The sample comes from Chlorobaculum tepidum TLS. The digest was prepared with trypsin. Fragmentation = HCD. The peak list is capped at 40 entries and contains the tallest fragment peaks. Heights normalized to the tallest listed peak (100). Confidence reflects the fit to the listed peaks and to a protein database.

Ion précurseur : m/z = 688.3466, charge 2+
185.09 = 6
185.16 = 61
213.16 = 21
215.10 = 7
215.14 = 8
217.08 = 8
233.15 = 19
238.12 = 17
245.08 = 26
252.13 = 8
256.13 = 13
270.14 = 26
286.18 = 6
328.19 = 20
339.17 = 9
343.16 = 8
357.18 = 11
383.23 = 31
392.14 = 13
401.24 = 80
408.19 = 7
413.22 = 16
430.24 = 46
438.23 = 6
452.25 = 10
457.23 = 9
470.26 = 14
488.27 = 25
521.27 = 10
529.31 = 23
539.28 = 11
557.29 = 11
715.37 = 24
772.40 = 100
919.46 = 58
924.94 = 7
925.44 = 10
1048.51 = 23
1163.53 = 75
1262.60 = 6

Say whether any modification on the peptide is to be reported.
No, nothing to report.

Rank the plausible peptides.
LVDEFGGEVPASR
Estimated confidence: confident

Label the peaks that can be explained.
772.40 y8 | 1163.53 y11 | 185.16 a2 | 919.46 y9 | 430.24 y4 | 245.08 internal DE | 715.37 y7 | 529.31 y5 | 1048.51 y10 | 213.16 b2 | 328.19 b3 | 238.12 internal PAS-H2O | 413.22 y4-NH3 | 392.14 internal DEF | 256.13 internal PAS | 457.23 b4 | 217.08 internal DE-CO | 343.16 internal GGEV | 215.10 internal VD | 1262.60 y12

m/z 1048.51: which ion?
The peak at m/z 1048.51 belongs to y10, i.e. the last 10 residues (EFGGEVPASR), charge 1+.

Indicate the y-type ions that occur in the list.
y4, y5, y7, y8, y9, y10, y11 and y12.